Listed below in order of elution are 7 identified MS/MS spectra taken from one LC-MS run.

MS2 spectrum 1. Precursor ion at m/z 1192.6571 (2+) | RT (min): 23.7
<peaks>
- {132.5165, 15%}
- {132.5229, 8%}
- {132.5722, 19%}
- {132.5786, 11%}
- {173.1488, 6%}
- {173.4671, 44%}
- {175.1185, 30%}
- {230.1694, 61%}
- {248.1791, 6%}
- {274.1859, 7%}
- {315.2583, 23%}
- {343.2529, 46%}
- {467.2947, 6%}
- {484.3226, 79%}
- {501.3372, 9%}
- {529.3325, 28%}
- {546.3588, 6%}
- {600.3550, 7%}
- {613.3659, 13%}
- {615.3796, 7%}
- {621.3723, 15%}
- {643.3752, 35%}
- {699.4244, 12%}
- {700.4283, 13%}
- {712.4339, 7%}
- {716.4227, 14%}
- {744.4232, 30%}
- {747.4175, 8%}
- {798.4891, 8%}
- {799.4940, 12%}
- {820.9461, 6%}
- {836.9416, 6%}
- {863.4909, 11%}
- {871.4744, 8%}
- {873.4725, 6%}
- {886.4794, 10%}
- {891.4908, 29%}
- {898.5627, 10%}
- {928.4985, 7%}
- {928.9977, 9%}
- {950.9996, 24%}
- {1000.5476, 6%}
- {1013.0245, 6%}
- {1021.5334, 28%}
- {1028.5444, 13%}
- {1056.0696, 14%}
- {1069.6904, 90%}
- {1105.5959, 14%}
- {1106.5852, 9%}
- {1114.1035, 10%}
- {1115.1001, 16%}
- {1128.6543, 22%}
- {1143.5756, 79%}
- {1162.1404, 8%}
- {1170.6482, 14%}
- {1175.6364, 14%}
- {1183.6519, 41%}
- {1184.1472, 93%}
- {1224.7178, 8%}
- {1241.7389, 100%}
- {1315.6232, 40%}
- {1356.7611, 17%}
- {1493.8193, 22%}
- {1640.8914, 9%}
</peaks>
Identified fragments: 175.1185 [y1]; 274.1859 [y2]; 484.3226 [y4]; 613.3659 [y5]; 712.4339 [y6]; 1069.6904 [y7]; 1241.7389 [y9]; 621.3723 [y9^2]; 1356.7611 [y10]; 1493.8193 [y11]; 747.4175 [y11^2]; 1640.8914 [y12]; 820.9461 [y12^2]; 871.4744 [y13^2]; 928.4985 [y14^2]; 1021.5334 [y15^2]; 343.2529 [b1]; 529.3325 [b2]; 643.3752 [b3]; 744.4232 [b4]; 891.4908 [b5]; 1028.5444 [b6]; 1143.5756 [b7]; 1315.6232 [b9]; 836.9416 [b10^2]; 886.4794 [b11^2]; 950.9996 [b12^2]; 1056.0696 [b14^2]; 1105.5959 [b15^2]; 467.2947 [y4-NH3]; 1224.7178 [y9-NH3]; 1013.0245 [y15-NH3^2]; 873.4725 [b5-H2O]; 315.2583 [a1]; 501.3372 [a2]; 615.3796 [a3]; 716.4227 [a4]; 863.4909 [a5]; 1000.5476 [a6]; 1183.6519 [parent-H2O^2]; 1184.1472 [parent-NH3^2]; 230.1694 [tag ion]; 928.9977 [y14^2 iso1]
Interpretation: [+229.1629]-LWNTFHDGDK[+229.1629]VEPIVR [firm, 99%]
Share of listed intensity explained: 81% | Observed mass: 2383.300 Da

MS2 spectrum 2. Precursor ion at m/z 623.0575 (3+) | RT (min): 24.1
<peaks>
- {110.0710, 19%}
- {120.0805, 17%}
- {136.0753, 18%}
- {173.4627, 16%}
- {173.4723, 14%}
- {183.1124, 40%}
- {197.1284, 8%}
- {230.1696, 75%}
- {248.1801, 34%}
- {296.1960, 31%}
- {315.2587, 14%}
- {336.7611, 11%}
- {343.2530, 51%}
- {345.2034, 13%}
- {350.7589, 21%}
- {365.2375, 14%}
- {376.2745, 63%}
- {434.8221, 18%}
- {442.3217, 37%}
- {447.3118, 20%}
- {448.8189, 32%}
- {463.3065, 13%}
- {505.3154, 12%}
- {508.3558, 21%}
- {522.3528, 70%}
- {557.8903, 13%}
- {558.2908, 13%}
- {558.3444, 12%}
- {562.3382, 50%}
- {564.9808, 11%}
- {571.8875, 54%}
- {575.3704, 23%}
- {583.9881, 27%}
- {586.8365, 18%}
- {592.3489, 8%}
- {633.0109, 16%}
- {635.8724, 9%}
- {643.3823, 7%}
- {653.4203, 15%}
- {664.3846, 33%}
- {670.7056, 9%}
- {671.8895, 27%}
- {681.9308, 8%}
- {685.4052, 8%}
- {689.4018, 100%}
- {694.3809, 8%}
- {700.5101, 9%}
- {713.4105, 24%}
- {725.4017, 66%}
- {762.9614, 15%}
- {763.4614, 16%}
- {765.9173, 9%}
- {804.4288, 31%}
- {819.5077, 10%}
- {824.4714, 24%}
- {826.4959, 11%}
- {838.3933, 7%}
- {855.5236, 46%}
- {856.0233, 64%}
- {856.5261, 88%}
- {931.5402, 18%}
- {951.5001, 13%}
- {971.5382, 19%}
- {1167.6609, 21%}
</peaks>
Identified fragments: 376.2745 [y1]; 505.3154 [y2]; 562.3382 [y3]; 725.4017 [y4]; 824.4714 [y5]; 971.5382 [y6]; 1167.6609 [y8]; 762.9614 [y9^2]; 343.2530 [b1]; 700.5101 [b2]; 350.7589 [b2^2]; 448.8189 [b4^2]; 522.3528 [b5^2]; 571.8875 [b6^2]; 653.4203 [b7^2]; 681.9308 [b8^2]; 315.2587 [a1]; 120.0805 [immonium F]; 136.0753 [immonium Y]; 230.1696 [tag ion]; 763.4614 [y9^2 iso1]
Interpretation: [+229.1629]-LK[+229.1629]PVFVYGEK[+229.1629] [firm, 99%]
Share of listed intensity explained: 41% | Observed mass: 1866.151 Da

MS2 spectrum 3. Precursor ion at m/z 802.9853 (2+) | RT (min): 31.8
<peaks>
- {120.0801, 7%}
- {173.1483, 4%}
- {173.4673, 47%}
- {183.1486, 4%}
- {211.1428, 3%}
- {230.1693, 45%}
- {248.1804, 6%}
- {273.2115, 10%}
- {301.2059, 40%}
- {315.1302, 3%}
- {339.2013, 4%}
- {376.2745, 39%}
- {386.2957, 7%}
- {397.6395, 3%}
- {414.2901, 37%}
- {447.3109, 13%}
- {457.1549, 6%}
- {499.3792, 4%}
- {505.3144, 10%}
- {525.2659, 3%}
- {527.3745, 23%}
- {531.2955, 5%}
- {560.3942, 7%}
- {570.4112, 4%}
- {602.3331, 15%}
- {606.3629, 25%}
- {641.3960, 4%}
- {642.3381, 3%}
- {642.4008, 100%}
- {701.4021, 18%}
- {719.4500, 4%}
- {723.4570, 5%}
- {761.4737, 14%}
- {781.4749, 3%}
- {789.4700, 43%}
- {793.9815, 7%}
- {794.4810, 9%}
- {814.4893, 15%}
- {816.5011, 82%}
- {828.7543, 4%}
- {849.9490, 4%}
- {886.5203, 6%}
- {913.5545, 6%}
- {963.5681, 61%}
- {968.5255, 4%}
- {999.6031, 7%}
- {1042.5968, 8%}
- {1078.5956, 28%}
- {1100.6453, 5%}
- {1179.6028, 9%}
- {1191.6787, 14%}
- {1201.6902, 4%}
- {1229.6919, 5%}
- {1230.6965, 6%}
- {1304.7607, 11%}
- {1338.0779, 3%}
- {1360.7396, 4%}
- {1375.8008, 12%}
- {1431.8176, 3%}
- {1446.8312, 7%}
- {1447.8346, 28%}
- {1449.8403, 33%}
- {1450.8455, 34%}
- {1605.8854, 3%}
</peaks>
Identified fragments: 376.2745 [y1]; 505.3144 [y2]; 606.3629 [y3]; 719.4500 [y4]; 816.5011 [y5]; 963.5681 [y6]; 1078.5956 [y7]; 1191.6787 [y8]; 1304.7607 [y9]; 301.2059 [b1]; 414.2901 [b2]; 527.3745 [b3]; 642.4008 [b4]; 789.4700 [b5]; 886.5203 [b6]; 999.6031 [b7]; 1100.6453 [b8]; 1229.6919 [b9]; 273.2115 [a1]; 386.2957 [a2]; 499.3792 [a3]; 761.4737 [a5]; 793.9815 [parent-H2O^2]; 183.1486 [internal PI-CO]; 211.1428 [internal PI]; 120.0801 [immonium F]; 230.1693 [tag ion]; 794.4810 [parent-H2O^2 iso1]; 1230.6965 [b9 iso1]
Interpretation: [+229.1629]-ALLDFPITEK[+229.1629] [firm, 99%]
Share of listed intensity explained: 66% | Observed mass: 1603.956 Da

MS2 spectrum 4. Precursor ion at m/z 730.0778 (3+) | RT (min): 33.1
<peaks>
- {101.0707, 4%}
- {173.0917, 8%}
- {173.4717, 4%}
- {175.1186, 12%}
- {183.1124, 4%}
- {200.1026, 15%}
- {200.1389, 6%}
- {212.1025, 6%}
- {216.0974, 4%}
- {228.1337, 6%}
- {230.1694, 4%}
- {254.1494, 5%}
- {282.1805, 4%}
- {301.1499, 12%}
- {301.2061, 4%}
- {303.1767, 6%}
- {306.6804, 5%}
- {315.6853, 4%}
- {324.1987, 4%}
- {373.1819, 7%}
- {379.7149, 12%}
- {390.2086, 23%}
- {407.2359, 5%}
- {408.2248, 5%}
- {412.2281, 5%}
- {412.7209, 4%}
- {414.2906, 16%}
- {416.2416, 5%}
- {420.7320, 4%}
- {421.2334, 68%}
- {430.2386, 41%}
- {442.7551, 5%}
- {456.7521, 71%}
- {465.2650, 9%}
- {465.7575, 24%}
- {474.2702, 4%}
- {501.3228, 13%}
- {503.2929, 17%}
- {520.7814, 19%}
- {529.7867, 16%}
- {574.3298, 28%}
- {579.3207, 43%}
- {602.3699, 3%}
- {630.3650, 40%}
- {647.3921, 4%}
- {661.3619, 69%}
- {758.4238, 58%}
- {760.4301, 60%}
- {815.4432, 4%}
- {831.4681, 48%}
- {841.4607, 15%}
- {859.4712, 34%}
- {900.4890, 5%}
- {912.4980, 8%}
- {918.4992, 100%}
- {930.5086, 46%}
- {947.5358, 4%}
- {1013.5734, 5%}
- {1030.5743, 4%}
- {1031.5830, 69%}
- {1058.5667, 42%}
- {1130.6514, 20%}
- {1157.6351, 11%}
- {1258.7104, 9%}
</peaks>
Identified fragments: 175.1186 [y1]; 303.1767 [y2]; 390.2086 [y3]; 503.2929 [y4]; 574.3298 [y5]; 661.3619 [y6]; 760.4301 [y7]; 831.4681 [y8]; 416.2416 [y8^2]; 918.4992 [y9]; 1031.5830 [y10]; 1130.6514 [y11]; 1258.7104 [y12]; 301.2061 [b1]; 414.2906 [b2]; 501.3228 [b3]; 630.3650 [b4]; 758.4238 [b5]; 859.4712 [b6]; 930.5086 [b7]; 1058.5667 [b8]; 1157.6351 [b9]; 373.1819 [y3-NH3]; 407.2359 [y8-H2O^2]; 900.4890 [y9-H2O]; 1013.5734 [y10-H2O]; 841.4607 [b6-H2O]; 912.4980 [b7-H2O]; 602.3699 [a4]; 1030.5743 [a8]; 173.0917 [internal TA]; 200.1026 [internal AQ]; 200.1389 [internal QV-CO]; 216.0974 [internal SQ]; 228.1337 [internal QV]; 301.1499 [internal QTA]; 101.0707 [immonium Q]; 230.1694 [tag ion]
Interpretation: [+229.1629]-AISEQTAQVLSAVSAISQR [firm, 99%]
Share of listed intensity explained: 69% | Observed mass: 2187.212 Da

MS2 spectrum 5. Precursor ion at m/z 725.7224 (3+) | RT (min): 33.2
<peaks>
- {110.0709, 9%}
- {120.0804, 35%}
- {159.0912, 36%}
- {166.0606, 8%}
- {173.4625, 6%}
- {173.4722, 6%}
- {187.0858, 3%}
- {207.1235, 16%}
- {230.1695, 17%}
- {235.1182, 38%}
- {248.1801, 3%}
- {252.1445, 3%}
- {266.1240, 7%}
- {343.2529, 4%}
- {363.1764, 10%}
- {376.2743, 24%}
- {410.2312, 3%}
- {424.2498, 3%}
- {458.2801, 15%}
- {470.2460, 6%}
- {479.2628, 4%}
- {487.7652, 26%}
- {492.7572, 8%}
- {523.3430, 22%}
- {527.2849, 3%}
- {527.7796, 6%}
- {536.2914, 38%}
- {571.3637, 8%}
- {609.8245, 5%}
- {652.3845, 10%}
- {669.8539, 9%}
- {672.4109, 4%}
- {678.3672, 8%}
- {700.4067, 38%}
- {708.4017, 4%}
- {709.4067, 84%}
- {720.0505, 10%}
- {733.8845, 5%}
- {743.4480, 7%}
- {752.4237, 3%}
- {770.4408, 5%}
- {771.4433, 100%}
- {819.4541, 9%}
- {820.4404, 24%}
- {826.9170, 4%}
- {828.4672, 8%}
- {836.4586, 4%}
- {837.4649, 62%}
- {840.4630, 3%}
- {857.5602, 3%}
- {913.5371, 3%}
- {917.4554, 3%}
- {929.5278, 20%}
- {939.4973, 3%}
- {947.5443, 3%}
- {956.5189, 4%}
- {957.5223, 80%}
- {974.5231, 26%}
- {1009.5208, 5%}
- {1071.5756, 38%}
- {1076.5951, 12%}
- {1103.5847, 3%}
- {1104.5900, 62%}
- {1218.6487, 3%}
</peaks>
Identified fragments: 376.2743 [y1]; 523.3430 [y2]; 652.3845 [y3]; 709.4067 [y4]; 837.4649 [y5]; 974.5231 [y6]; 487.7652 [y6^2]; 1071.5756 [y7]; 536.2914 [y7^2]; 1218.6487 [y8]; 609.8245 [y8^2]; 343.2529 [b1]; 458.2801 [b2]; 571.3637 [b3]; 700.4067 [b4]; 771.4433 [b5]; 957.5223 [b6]; 1104.5900 [b7]; 669.8539 [b9^2]; 733.8845 [b10^2]; 826.9170 [b12^2]; 819.4541 [y5-H2O]; 820.4404 [y5-NH3]; 410.2312 [y5-H2O^2]; 956.5189 [y6-H2O]; 527.2849 [y7-H2O^2]; 527.7796 [y7-NH3^2]; 672.4109 [a4]; 743.4480 [a5]; 929.5278 [a6]; 1076.5951 [a7]; 720.0505 [parent-NH3^3]; 207.1235 [internal PH-CO]; 235.1182 [internal PH]; 266.1240 [internal HQ]; 363.1764 [internal PHQ]; 110.0709 [immonium H]; 120.0804 [immonium F]; 159.0912 [immonium W]; 230.1695 [tag ion]
Interpretation: [+229.1629]-LDLEAWFPHQGEFK[+229.1629] [firm, 99%]
Share of listed intensity explained: 90% | Observed mass: 2174.145 Da

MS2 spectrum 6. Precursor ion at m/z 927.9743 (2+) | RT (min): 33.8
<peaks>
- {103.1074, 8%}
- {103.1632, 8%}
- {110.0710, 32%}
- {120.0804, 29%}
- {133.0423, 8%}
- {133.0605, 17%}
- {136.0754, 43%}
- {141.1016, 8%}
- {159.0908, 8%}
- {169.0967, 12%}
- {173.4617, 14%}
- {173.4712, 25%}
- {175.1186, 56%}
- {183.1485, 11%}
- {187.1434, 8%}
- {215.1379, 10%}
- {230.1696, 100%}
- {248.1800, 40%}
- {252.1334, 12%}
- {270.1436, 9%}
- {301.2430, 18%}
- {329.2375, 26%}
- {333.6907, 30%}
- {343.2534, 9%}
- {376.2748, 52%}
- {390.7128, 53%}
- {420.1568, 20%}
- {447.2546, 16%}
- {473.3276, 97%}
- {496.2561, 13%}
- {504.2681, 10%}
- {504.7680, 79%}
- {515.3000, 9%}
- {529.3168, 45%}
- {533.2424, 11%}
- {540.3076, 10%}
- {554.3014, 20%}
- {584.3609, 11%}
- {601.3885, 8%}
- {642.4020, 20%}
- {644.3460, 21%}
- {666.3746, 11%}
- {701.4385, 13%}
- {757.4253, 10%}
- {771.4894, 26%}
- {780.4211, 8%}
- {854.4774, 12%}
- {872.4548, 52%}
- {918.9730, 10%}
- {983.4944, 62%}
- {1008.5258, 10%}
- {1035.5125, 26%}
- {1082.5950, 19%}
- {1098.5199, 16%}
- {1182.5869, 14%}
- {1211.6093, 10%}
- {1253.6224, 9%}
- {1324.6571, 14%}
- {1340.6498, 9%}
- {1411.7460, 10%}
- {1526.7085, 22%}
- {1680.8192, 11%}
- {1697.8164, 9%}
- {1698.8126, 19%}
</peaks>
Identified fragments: 175.1186 [y1]; 983.4944 [y8]; 1098.5199 [y9]; 1211.6093 [y10]; 1340.6498 [y11]; 1526.7085 [y13]; 329.2375 [b1]; 515.3000 [b3]; 644.3460 [b4]; 757.4253 [b5]; 872.4548 [b6]; 1035.5125 [b7]; 1182.5869 [b8]; 1253.6224 [b9]; 1324.6571 [b10]; 1680.8192 [b13]; 301.2430 [a1]; 918.9730 [parent-H2O^2]; 120.0804 [immonium F]; 136.0754 [immonium Y]; 230.1696 [tag ion]
Interpretation: [+229.1629]-VGEEIDYFAAQLDR [firm, 99%]
Share of listed intensity explained: 39% | Observed mass: 1853.934 Da

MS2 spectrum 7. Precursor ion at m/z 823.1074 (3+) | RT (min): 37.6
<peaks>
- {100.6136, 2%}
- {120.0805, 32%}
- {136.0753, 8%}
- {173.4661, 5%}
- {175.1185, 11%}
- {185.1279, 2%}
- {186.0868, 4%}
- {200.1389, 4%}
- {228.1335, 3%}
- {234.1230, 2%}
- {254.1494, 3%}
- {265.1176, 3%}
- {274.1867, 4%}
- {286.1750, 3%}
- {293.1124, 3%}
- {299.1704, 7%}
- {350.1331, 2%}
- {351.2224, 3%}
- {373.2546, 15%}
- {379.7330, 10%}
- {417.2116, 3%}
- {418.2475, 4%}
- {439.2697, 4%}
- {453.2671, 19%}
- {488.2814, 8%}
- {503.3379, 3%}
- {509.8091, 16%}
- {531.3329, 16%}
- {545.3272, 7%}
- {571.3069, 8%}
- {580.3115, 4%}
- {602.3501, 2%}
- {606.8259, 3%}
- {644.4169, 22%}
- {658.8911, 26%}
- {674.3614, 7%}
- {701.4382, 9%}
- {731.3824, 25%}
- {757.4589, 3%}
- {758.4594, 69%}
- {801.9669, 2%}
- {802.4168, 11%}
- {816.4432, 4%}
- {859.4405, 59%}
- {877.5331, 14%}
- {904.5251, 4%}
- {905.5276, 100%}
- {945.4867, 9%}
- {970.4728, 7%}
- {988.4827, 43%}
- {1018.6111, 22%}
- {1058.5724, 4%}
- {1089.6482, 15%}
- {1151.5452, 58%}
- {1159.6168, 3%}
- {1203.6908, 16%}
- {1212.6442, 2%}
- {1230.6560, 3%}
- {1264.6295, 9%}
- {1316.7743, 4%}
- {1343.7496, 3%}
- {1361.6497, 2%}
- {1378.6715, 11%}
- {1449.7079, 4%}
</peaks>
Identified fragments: 175.1185 [y1]; 274.1867 [y2]; 373.2546 [y3]; 488.2814 [y4]; 674.3614 [y5]; 731.3824 [y6]; 802.4168 [y7]; 859.4405 [y8]; 988.4827 [y9]; 1151.5452 [y10]; 1264.6295 [y11]; 1378.6715 [y12]; 1449.7079 [y13]; 418.2475 [b2]; 531.3329 [b3]; 644.4169 [b4]; 701.4382 [b5]; 758.4594 [b6]; 905.5276 [b7]; 1018.6111 [b8]; 1089.6482 [b9]; 1203.6908 [b10]; 1316.7743 [b11]; 970.4728 [y9-H2O]; 1361.6497 [y12-NH3]; 503.3379 [a3]; 877.5331 [a7]; 185.1279 [internal LA]; 186.0868 [internal AN]; 200.1389 [internal NL-CO]; 228.1335 [internal NL]; 265.1176 [internal YE-CO]; 293.1124 [internal YE]; 299.1704 [internal LAN]; 350.1331 [internal YEG]; 120.0805 [immonium F]; 136.0753 [immonium Y]
Interpretation: [+229.1629]-STIIGGFLANLYEGAGWDVVR [firm, 99%]
Share of listed intensity explained: 80% | Observed mass: 2466.300 Da

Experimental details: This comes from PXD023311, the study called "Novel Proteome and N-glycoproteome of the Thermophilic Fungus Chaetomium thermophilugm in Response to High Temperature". In terms of species, the sample is from Thermochaetoides thermophila. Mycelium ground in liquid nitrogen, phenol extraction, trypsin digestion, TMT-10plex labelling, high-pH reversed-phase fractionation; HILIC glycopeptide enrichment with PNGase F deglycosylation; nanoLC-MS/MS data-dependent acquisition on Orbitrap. Recorded for this sample: strain: CGMCC 3.17990; material: mycelium; medium: CCM medium; time: 3 days growth; temperature: 30, 50 and 55 °C mixed in one TMT set; fraction: 8. The proteins were cleaved with trypsin. Spectra were recorded on Q Exactive Plus using HCD fragmentation.